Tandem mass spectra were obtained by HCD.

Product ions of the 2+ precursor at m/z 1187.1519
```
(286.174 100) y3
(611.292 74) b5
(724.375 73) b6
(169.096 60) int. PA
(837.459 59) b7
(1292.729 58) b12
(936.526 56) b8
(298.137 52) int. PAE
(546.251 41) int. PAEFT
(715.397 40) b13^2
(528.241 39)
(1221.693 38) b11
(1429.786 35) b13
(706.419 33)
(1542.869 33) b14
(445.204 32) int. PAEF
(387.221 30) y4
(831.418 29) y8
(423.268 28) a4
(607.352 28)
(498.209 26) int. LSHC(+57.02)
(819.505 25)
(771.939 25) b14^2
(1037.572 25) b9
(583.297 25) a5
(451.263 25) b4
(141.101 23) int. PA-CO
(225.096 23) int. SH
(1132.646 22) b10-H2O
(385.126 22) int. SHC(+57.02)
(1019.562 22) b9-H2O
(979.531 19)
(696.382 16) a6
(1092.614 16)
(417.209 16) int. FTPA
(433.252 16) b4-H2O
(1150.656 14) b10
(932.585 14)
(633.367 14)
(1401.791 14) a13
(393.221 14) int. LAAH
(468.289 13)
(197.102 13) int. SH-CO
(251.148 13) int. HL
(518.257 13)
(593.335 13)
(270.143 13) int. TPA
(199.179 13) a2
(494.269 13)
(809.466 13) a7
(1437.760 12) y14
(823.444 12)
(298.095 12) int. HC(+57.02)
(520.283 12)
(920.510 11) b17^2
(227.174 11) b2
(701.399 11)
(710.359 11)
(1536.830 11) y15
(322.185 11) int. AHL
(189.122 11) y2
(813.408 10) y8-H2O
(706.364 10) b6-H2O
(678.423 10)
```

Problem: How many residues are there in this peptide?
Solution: The peptide is 22 residues long.

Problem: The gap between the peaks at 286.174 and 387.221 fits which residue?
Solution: Gap of 101.047 observed, consistent with residue mass 101.048 for threonine (T).

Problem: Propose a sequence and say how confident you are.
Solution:
1. LLSHC(+57.02)LLVTLAAHLPAEFTPAV: 99%

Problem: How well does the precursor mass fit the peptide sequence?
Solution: Error in ppm: -1.4 (calculated m/z 1187.1536).